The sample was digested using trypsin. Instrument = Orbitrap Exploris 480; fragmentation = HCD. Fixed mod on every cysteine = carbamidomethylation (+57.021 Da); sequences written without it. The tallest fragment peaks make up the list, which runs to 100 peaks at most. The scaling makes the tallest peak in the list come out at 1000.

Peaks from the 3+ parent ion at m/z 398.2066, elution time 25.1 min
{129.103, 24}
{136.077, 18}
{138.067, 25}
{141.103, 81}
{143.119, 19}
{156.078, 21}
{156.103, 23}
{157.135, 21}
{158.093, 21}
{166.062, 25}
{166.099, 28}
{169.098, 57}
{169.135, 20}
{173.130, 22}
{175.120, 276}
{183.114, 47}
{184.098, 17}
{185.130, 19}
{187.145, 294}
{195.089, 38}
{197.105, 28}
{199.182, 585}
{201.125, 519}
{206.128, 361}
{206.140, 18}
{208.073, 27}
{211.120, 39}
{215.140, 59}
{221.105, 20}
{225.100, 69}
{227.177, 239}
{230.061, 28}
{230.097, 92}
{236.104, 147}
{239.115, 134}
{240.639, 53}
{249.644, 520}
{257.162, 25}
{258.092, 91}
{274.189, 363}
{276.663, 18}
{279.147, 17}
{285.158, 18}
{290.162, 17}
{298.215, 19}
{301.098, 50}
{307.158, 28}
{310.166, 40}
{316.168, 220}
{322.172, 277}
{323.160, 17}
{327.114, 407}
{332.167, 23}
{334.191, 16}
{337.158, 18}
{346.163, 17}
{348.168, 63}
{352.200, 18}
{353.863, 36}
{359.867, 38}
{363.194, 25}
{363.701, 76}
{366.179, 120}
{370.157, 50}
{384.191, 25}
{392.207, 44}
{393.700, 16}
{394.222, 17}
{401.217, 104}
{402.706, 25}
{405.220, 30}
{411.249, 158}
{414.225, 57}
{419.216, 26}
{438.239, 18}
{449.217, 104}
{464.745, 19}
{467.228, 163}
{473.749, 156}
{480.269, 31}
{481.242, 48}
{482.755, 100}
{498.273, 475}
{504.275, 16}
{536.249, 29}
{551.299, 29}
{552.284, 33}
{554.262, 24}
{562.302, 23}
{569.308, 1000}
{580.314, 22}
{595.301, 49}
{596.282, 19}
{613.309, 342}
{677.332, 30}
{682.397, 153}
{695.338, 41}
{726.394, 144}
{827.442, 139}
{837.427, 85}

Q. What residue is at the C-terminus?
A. Arginine [R].

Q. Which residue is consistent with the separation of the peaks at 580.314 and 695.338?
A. The spacing of 115.024 matches aspartate (D), whose residue mass is 115.027.

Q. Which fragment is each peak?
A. 175.120 [y1 +R] | 274.189 [y2 +V] | 411.249 [y3 +H] | 206.128 [y3 2+] | 249.644 [y4 2+ +S] | 613.309 [y5 +D] | 307.158 [y5 2+] | 726.394 [y6 +L] | 363.701 [y6 2+] | 827.442 [y7 +T] | 414.225 [y7 2+] | 482.755 [y8 2+ +H] | 322.172 [y8 3+] | 359.867 [y9 3+ +L] | 366.179 [b3 +DLH] | 467.228 [b4 +T] | 580.314 [b5 +L] | 695.338 [b6 +D] | 158.093 [y1-NH3] | 257.162 [y2-NH3] | 394.222 [y3-NH3] | 480.269 [y4-H2O] | 240.639 [y4-H2O 2+] | 595.301 [y5-H2O] | 596.282 [y5-NH3] | 405.220 [y7-H2O 2+] | 473.749 [y8-H2O 2+] | 449.217 [b4-H2O] | 562.302 [b5-H2O] | 677.332 [b6-H2O] | 201.125 [a2] | 392.207 [p-H2O 3+] | 187.145 [internal TL-CO] | 197.105 [internal SH-CO] | 211.120 [internal HT-CO] | 215.140 [internal TL] | 221.105 [internal HT-H2O] | 225.100 [internal SH] | 239.115 [internal HT] | 334.191 [internal LHT-H2O] | 352.200 [internal LHT]

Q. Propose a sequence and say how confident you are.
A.
1. DLHTLDSHVR [99%]